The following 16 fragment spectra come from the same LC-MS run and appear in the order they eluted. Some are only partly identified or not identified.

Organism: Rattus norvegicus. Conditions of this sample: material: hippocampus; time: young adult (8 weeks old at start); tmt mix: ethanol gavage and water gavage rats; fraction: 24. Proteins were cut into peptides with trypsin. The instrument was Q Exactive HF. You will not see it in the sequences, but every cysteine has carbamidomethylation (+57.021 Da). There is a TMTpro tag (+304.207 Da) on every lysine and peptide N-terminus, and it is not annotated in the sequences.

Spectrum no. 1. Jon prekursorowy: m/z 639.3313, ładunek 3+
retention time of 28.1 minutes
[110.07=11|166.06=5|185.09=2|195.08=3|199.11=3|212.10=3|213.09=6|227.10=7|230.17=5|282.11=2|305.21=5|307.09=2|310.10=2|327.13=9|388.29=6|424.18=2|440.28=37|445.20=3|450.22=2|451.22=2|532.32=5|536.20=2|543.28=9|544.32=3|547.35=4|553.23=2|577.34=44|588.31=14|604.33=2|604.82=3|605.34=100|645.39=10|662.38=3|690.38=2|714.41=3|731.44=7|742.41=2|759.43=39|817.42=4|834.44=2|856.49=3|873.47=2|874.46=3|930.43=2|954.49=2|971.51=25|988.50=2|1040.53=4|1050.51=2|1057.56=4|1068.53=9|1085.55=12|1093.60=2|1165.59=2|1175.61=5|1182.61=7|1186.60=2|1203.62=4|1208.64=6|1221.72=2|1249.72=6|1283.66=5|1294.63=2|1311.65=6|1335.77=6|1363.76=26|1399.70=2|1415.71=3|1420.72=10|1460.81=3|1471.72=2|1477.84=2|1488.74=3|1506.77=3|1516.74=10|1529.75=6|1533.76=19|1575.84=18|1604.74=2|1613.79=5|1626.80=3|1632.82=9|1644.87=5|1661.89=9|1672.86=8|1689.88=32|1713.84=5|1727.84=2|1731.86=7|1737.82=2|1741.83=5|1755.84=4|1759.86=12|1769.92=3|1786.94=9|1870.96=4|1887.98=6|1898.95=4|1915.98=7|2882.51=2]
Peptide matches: none found

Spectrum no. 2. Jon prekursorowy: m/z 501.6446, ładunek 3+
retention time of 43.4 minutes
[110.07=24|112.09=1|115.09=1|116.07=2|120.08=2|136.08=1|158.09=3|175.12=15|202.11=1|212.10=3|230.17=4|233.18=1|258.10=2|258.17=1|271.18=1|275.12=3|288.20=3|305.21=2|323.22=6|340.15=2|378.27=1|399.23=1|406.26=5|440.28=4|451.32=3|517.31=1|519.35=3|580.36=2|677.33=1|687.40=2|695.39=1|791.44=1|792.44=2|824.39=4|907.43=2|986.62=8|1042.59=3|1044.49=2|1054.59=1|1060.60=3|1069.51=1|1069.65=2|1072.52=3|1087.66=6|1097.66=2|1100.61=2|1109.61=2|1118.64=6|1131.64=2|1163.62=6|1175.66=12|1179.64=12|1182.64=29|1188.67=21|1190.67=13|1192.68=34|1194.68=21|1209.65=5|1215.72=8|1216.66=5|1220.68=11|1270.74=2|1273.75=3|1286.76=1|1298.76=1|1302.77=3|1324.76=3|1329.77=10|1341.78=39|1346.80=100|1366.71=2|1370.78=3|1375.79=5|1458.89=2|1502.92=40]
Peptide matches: unknown

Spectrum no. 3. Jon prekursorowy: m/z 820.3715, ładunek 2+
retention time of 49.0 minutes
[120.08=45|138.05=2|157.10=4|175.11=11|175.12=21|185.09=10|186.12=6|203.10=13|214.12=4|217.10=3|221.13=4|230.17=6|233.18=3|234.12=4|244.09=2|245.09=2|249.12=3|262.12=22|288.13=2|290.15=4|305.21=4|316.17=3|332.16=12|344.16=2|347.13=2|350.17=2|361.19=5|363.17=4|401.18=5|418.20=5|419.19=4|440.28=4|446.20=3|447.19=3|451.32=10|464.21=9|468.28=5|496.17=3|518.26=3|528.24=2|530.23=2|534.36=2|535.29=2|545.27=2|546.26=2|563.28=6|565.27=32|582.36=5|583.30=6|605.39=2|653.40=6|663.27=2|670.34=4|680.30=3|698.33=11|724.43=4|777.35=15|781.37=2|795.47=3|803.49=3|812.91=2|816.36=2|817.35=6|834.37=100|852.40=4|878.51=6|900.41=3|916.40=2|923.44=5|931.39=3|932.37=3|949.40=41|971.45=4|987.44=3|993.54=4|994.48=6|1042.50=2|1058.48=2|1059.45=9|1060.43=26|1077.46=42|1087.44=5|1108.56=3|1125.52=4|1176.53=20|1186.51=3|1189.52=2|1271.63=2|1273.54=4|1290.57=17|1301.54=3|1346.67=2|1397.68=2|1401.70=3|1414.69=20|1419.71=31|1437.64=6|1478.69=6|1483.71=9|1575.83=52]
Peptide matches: unassigned
A peptide near this m/z would explain some peaks: YDDM[+15.9949]AAAMK [z=2] - y1 451.32, y2 582.36, b2 583.30, y3 653.40, b3 698.33, y4 724.43, y5 795.47, b5 916.40, b6 987.44, b7 1058.48, b8 1189.52

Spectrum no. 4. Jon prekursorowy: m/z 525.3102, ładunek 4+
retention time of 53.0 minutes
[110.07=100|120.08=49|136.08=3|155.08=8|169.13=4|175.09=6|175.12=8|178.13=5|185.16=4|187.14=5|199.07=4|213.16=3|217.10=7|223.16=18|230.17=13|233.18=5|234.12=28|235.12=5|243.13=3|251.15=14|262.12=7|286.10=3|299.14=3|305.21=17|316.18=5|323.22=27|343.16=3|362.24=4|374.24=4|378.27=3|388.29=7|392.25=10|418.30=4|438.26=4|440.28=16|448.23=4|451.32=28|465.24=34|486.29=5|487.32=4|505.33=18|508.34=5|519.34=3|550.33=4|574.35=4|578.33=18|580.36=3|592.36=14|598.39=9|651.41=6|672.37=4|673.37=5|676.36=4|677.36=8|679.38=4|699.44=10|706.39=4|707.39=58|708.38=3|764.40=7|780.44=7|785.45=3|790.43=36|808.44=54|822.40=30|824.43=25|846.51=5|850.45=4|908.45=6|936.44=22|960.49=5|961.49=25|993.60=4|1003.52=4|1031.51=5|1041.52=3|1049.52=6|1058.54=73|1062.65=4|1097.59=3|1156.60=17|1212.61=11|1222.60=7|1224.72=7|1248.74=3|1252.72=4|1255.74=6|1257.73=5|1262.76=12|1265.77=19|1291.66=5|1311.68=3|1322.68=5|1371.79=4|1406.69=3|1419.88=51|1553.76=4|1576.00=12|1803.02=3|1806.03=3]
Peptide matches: unassigned

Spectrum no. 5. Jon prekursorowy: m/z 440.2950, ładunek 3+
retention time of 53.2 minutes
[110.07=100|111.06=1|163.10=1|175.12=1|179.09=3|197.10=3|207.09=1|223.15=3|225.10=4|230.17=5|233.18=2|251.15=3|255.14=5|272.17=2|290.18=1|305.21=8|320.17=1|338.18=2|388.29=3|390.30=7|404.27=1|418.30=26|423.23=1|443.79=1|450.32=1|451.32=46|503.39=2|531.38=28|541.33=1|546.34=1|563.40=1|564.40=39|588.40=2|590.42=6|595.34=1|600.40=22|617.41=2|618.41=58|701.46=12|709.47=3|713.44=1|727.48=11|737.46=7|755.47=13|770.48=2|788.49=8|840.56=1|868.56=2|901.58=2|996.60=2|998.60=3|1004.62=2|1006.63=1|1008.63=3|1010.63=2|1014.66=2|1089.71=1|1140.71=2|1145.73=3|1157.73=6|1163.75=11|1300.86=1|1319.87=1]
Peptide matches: no peptide assigned

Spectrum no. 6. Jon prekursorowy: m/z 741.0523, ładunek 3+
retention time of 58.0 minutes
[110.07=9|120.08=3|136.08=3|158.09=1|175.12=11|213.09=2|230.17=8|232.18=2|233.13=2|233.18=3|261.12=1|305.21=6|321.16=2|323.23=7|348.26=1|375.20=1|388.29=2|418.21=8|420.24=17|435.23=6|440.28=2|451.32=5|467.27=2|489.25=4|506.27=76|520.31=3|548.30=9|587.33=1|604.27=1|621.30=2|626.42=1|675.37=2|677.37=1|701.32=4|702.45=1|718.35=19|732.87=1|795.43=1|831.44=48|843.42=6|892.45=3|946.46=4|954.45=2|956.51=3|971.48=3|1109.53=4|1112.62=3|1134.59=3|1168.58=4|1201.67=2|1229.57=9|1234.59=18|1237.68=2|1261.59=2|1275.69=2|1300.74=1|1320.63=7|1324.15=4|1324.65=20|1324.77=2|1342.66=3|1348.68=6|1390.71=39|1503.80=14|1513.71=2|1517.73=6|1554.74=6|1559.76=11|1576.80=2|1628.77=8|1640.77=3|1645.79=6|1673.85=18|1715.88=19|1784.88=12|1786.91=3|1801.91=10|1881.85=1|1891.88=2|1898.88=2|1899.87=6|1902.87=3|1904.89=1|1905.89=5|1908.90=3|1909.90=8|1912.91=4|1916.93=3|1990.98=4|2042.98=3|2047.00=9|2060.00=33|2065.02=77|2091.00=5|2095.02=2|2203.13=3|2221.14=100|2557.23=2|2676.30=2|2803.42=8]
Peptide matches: no confident match

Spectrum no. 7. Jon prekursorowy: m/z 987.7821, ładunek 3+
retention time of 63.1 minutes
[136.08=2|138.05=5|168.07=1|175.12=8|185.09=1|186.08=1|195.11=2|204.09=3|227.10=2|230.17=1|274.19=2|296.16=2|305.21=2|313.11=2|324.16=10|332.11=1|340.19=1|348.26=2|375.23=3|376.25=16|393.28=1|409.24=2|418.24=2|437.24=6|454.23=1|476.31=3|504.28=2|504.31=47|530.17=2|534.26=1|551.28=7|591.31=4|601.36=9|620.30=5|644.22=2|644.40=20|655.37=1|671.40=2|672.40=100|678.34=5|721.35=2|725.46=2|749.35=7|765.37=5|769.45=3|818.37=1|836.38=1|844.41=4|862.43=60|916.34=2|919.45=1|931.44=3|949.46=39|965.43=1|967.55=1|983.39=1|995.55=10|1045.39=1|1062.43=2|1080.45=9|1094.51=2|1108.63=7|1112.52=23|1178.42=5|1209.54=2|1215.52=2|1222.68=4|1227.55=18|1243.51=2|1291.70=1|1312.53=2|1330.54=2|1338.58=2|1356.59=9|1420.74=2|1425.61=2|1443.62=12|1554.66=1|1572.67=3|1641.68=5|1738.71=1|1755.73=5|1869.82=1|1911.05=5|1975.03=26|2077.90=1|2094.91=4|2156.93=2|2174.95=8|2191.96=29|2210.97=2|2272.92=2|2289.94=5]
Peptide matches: none found

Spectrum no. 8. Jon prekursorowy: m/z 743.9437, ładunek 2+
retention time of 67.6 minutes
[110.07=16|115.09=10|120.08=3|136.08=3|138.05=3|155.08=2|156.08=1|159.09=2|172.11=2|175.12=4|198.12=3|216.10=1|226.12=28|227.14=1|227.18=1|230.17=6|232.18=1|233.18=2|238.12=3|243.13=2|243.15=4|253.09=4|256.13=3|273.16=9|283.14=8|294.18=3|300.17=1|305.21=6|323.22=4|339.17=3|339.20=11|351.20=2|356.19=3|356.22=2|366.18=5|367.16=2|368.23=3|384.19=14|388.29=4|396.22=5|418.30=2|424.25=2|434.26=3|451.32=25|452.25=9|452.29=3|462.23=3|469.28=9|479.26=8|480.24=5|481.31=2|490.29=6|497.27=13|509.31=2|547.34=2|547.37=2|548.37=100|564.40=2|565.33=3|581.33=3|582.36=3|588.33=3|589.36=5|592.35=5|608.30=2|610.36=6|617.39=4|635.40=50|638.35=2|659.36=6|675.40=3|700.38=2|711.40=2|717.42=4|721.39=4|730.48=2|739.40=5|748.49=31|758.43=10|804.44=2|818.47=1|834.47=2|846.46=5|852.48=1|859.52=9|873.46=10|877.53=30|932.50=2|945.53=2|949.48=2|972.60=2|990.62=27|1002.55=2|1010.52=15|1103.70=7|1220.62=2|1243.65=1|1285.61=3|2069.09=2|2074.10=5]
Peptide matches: none found

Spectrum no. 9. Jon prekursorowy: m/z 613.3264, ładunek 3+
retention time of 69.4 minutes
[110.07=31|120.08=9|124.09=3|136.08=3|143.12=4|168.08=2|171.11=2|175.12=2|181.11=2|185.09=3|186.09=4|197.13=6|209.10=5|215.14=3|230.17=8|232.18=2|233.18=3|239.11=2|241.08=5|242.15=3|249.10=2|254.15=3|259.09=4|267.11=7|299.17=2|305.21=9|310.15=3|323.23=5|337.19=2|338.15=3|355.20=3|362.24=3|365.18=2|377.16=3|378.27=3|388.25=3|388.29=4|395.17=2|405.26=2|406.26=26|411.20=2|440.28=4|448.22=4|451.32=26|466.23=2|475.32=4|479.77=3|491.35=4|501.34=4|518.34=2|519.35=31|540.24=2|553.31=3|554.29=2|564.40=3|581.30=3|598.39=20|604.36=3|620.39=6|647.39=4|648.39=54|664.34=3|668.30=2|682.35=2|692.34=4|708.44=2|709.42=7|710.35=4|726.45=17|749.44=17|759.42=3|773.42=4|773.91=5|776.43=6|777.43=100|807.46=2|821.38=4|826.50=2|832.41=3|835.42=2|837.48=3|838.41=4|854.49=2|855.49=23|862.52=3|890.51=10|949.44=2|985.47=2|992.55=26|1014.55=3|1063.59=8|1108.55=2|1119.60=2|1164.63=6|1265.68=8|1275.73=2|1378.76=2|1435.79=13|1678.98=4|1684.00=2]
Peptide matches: no peptide assigned

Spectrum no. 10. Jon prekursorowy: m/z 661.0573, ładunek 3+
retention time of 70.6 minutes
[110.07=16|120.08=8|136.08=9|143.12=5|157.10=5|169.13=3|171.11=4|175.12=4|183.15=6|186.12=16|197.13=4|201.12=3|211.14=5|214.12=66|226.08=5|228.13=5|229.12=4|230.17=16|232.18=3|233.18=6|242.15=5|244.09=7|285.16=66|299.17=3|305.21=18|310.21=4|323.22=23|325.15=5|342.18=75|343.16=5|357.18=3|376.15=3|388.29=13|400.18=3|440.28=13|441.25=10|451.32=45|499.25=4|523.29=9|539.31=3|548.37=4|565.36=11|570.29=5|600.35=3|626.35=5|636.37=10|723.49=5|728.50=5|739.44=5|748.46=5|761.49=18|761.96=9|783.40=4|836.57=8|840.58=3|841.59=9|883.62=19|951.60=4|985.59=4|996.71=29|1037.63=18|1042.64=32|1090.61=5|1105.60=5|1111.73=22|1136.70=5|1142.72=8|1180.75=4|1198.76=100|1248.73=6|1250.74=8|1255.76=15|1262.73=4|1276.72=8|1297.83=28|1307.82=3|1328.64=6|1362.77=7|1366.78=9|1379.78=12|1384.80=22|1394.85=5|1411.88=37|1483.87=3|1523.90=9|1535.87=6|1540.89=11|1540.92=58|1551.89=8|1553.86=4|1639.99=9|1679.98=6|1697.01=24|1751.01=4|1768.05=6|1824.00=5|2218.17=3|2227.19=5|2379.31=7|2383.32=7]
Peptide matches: no peptide assigned

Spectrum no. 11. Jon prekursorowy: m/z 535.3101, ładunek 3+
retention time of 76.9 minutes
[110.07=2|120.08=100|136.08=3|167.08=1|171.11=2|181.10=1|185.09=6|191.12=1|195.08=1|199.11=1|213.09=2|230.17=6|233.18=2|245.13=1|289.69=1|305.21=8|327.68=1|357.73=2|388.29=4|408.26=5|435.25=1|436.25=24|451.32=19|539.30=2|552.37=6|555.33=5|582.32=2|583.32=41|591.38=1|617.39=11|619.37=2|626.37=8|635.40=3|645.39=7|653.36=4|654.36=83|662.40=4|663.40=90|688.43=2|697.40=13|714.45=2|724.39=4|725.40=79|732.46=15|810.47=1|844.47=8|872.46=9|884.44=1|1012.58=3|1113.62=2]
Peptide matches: no peptide assigned

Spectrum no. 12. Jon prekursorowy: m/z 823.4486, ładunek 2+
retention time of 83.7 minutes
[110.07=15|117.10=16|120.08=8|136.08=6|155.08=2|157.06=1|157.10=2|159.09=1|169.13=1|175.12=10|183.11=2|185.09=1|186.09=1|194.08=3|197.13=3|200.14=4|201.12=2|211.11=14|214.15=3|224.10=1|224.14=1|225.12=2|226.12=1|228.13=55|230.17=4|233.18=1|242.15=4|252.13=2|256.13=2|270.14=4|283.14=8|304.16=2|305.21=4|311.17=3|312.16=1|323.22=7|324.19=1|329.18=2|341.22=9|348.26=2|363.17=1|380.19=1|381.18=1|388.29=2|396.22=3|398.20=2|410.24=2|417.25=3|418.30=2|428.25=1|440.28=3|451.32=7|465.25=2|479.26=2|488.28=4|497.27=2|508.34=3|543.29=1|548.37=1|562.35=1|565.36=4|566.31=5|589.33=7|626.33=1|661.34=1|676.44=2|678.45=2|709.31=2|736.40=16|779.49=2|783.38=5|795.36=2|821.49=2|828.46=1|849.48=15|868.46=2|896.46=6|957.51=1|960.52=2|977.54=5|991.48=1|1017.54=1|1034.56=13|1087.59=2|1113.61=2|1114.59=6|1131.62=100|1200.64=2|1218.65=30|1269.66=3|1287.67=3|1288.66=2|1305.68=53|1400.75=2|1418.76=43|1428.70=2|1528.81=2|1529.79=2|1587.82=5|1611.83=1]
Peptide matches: unassigned

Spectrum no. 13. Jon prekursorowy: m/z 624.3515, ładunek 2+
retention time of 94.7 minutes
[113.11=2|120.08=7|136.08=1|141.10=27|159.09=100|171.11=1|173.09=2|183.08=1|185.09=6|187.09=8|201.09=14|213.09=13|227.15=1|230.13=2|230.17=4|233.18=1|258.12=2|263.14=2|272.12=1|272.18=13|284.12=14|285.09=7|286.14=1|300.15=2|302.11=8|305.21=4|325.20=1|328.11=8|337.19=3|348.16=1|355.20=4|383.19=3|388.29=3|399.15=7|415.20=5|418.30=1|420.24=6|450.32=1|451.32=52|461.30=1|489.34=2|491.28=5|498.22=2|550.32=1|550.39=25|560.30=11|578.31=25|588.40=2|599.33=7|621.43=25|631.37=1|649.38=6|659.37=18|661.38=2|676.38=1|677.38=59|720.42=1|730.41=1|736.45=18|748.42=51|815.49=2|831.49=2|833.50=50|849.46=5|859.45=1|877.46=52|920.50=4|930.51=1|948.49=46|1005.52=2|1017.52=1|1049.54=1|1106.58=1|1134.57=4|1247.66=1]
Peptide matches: no peptide assigned

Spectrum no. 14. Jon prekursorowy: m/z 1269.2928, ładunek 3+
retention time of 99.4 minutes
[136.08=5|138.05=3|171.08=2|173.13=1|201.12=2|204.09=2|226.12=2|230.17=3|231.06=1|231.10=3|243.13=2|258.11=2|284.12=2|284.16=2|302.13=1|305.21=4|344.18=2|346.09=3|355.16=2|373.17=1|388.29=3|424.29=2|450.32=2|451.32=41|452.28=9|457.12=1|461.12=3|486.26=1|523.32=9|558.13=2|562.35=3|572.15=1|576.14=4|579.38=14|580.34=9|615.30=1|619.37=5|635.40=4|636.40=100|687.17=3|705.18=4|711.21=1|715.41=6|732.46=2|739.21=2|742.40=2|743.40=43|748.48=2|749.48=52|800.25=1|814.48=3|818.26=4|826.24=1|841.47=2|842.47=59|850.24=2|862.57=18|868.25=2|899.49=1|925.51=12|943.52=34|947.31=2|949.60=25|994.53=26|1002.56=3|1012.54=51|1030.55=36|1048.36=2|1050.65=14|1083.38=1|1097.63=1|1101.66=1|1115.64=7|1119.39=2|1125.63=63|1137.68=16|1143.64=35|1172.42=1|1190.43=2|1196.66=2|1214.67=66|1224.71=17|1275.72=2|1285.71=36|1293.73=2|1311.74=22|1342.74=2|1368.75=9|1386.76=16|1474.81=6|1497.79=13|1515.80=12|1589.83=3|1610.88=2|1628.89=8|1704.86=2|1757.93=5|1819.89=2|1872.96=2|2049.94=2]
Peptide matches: unidentified

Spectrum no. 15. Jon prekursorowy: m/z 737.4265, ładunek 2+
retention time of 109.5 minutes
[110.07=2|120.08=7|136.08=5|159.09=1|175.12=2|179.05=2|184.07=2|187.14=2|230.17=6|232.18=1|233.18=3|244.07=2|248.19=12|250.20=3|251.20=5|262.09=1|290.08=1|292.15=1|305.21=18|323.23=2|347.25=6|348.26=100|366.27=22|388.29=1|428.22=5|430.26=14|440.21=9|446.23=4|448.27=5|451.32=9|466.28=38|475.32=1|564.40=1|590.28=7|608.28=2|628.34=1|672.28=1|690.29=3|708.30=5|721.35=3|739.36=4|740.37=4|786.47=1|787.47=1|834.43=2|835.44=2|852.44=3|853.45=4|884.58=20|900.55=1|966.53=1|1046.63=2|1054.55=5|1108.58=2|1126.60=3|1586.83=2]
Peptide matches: no peptide assigned

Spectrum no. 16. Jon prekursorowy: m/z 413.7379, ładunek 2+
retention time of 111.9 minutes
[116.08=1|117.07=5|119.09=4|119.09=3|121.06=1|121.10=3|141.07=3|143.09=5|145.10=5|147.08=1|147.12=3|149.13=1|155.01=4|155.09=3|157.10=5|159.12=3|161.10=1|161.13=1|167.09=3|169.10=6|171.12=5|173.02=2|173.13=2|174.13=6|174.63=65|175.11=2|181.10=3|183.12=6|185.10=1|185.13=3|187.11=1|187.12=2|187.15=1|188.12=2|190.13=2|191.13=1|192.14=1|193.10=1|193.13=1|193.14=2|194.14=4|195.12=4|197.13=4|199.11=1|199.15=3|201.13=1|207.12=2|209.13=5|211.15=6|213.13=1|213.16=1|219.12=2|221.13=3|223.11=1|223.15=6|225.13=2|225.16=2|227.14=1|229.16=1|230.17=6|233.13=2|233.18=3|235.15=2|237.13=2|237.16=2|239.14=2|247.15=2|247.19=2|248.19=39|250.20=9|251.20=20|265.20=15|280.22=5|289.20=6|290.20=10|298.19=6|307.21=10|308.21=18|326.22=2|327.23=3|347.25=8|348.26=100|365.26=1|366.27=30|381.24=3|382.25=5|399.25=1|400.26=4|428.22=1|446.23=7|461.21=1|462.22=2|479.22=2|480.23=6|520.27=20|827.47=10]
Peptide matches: none found